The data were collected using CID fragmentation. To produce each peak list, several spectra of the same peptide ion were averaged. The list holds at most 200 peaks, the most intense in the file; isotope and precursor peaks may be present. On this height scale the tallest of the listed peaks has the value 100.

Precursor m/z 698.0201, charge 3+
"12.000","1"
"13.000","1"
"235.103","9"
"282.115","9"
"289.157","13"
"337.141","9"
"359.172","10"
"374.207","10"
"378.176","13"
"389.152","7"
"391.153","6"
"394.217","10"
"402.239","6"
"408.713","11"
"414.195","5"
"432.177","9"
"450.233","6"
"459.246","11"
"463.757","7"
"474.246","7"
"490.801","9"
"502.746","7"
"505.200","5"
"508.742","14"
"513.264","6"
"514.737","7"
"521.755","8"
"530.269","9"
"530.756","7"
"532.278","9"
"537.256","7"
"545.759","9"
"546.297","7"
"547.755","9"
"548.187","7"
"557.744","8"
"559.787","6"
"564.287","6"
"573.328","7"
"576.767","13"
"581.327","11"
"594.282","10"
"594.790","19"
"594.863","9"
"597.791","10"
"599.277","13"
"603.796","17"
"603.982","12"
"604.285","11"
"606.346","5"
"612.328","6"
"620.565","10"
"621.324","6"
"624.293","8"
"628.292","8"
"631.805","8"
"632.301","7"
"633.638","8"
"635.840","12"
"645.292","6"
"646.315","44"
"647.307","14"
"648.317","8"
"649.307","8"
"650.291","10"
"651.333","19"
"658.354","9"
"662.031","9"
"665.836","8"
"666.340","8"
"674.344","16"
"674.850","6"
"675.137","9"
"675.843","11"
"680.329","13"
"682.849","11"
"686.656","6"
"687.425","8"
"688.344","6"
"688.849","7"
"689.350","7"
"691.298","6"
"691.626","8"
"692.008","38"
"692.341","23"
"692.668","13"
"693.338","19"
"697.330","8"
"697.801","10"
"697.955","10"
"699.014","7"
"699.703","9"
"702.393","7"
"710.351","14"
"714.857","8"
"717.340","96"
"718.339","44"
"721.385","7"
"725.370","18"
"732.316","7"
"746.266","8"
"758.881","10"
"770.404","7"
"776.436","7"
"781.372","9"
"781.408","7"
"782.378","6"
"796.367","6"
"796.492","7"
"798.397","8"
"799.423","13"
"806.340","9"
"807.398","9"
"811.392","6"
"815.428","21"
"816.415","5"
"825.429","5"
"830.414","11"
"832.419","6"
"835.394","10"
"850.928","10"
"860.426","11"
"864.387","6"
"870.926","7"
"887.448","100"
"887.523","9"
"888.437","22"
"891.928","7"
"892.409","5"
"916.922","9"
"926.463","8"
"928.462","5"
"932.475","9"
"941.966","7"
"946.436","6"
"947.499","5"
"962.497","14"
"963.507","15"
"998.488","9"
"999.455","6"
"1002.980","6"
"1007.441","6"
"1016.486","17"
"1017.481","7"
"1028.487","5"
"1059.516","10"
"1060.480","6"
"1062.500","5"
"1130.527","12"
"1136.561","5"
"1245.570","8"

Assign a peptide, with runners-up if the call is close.
QNKPLSFFNEGLADELNR
Estimated probability: 0.99
Competing matches: nothing close

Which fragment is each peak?
235.103 int. SF | 289.157 y2 | 359.172 y6++ | 391.153 int. FNE | 402.239 y3 | 414.195 int. NEGL | 450.233 b4-H2O | 508.742 y9++ | 513.264 y4-H2O | 530.269 b9-NH3++ | 581.327 b5 | 594.282 b10-H2O++ | 594.790 b10-NH3++ | 628.292 y5-H2O | 631.805 b11++ | 632.301 b11++ M+1 | 646.315 y5 | 647.307 y5 M+1 | 648.317 y5 M+2 | 651.333 b6-NH3 | 688.344 b12++ | 688.849 b12++ M+1 | 689.350 b12++ M+2 | 692.008 p-H2O+++ | 692.341 p-H2O+++ M+1 | 692.668 p-H2O+++ M+2 | 714.857 b13-H2O++ | 717.340 y6 | 718.339 y6 M+1 | 781.372 b14++ | 798.397 b7-NH3 | 815.428 b7 | 830.414 y7 | 887.448 y8 | 888.437 y8 M+1 | 962.497 b8 | 963.507 b8 M+1 | 998.488 y9-H2O | 999.455 y9-NH3 | 1016.486 y9 | 1017.481 y9 M+1 | 1059.516 b9-NH3 | 1130.527 y10 | 1245.570 b11-NH3

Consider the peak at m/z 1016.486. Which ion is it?
m/z 1016.486: y9, the last 9 residues (EGLADELNR), charge 1+.

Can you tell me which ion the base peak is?
Peak at m/z 887.448, assigned y8: the last 8 residues (GLADELNR), charge 1+.

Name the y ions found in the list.
y2, y3, y5, y6, y7, y8, y9 and y10.